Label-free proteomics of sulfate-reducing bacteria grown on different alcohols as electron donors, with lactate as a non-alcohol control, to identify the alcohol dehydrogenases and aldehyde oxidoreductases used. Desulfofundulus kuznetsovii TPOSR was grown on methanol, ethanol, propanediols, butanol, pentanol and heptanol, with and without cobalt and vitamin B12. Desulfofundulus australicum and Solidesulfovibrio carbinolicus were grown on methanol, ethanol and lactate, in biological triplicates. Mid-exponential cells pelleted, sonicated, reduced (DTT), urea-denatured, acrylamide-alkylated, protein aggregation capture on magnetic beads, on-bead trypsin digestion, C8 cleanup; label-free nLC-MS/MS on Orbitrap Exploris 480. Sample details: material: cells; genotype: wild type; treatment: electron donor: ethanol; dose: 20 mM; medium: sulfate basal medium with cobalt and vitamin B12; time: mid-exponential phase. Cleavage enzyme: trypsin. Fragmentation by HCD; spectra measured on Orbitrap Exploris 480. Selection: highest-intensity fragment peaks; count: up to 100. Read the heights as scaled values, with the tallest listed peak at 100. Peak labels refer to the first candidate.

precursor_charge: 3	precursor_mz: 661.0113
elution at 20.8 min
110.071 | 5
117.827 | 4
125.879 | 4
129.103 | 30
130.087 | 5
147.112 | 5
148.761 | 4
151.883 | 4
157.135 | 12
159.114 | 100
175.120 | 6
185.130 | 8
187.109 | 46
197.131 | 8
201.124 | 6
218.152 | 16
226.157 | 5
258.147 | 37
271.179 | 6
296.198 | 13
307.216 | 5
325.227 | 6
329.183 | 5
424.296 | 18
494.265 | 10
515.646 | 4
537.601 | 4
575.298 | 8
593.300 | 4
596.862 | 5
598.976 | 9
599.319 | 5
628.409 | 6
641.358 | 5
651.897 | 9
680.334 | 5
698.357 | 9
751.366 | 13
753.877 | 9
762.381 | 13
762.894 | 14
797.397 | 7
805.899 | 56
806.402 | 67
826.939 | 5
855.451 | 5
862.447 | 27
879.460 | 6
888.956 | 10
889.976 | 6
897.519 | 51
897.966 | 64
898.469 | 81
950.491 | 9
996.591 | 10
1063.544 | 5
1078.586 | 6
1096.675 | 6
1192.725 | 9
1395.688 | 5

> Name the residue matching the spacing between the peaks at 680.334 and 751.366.
gap=71.032; residue=alanine (A); residue mass=71.037

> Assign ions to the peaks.
147.112 y1
218.152 y2
494.265 y4
680.334 y6
751.366 y7
879.460 y8
950.491 y9
1078.586 y10
1395.688 y13
698.357 y13 2+
762.381 y14 2+
805.899 y15 2+
862.447 y16 2+
575.298 y16 3+
897.966 y17 2+
598.976 y17 3+
187.109 b2
258.147 b3
129.103 y1-H2O
130.087 y1-NH3
201.124 y2-NH3
329.183 y3-H2O
753.877 y14-NH3 2+
797.397 y15-NH3 2+
888.956 y17-H2O 2+
159.114 a2
157.135 internal AL-CO
185.130 internal AL
271.179 internal AKA
806.402 y15 2+ 13C
898.469 y17 2+ 13C

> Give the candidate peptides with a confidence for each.
- SVALSQDAMKAKAADFEAK [99%]
Likely interfering peptide: KPVVPGDQLVLR, 2+, precursor 660.91. Ions: y1 175.120, b2 226.157, b3 325.227, b4 424.296, y8 897.519, y9 996.591